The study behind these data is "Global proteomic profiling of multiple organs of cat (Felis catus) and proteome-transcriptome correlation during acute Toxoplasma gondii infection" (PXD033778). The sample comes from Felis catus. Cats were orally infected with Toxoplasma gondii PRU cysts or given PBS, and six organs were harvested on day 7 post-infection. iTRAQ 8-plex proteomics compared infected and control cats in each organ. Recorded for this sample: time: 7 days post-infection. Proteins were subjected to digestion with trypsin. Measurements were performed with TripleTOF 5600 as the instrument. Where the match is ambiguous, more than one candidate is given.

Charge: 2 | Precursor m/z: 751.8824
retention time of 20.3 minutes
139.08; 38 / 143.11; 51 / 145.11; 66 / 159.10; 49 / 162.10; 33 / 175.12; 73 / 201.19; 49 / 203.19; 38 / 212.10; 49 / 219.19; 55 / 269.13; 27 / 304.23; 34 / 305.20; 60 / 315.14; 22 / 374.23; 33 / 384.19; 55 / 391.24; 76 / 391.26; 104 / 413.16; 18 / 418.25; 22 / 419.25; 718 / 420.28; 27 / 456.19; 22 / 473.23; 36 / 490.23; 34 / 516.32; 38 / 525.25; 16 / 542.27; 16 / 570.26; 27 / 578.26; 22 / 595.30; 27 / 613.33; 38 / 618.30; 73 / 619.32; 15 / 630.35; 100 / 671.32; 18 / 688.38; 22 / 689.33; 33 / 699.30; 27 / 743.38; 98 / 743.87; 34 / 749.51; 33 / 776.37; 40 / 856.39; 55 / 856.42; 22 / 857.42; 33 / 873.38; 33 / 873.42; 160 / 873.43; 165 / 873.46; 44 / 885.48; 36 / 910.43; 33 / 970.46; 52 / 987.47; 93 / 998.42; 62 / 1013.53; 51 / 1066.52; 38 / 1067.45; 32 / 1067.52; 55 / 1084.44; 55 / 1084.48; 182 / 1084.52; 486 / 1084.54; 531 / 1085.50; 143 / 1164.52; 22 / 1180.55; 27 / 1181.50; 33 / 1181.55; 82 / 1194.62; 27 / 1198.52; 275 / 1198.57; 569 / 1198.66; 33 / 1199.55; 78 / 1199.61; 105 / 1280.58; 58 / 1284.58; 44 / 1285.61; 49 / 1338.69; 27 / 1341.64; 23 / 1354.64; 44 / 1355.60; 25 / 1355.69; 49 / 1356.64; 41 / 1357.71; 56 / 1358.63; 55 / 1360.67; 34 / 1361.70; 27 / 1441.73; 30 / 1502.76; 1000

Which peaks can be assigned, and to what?
175.12 (y1), 391.26 (a1), 419.25 (b1), 490.23 (y3), 516.32 (b2), 613.33 (b3-NH3), 618.30 (y4), 630.35 (b3), 671.32 (y5-H2O), 689.33 (y5), 699.30 (internal-PSAQWE), 743.38 (p-NH3(2+)), 776.37 (y6), 856.39 (y7-NH3), 873.42 (y7), 885.48 (b6), 987.47 (y8), 1013.53 (b7), 1066.52 (y9-H2O), 1084.52 (y9), 1199.61 (b8), 1502.76 (p)

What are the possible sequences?
1. [iTRAQ8plex]-NPNPSAQWER, probability 99%